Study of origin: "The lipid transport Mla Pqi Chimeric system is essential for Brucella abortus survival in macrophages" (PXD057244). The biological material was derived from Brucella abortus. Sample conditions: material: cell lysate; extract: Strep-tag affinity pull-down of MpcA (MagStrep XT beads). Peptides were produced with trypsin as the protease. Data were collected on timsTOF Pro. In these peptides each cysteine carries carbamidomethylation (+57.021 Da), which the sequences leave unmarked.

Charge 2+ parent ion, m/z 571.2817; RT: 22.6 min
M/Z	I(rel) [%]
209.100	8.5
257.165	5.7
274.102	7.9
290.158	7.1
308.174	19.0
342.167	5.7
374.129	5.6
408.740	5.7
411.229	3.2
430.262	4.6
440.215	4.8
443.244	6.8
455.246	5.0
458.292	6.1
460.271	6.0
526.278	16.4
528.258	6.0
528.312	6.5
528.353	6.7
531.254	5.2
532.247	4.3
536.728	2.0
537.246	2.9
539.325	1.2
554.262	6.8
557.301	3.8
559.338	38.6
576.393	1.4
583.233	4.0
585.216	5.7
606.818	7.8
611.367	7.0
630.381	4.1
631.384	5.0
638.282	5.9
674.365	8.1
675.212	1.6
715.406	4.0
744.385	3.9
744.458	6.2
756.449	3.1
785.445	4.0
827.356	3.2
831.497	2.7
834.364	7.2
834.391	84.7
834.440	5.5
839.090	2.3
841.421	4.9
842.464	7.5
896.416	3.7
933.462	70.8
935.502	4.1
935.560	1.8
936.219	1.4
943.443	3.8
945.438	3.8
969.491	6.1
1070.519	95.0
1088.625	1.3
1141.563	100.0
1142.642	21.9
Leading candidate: AHVCDVWVR
Match confidence: very high, 99%
Modified residues: only the fixed ones; Elemental formula: C50H76N16O13S; Monoisotopic mass: 1140.5498 Da; Error: -0.9 ppm; Share of listed intensity explained: 64%; Bonds covered: 6 of 8; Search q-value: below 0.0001; Source protein: Atz/Trz family protein (BruAb2_0305, Q579E6); Taxon: Brucella abortus; Observed mass: 1140.549 Da
Peak assignments:
209.100,b2
257.165,y2-17
290.158,b3-18
308.174,b3
443.244,y3-17
460.271,y3
559.338,y4
583.233,b5
674.365,y5
834.391,y6
933.462,y7
1070.519,y8
1141.563,precursor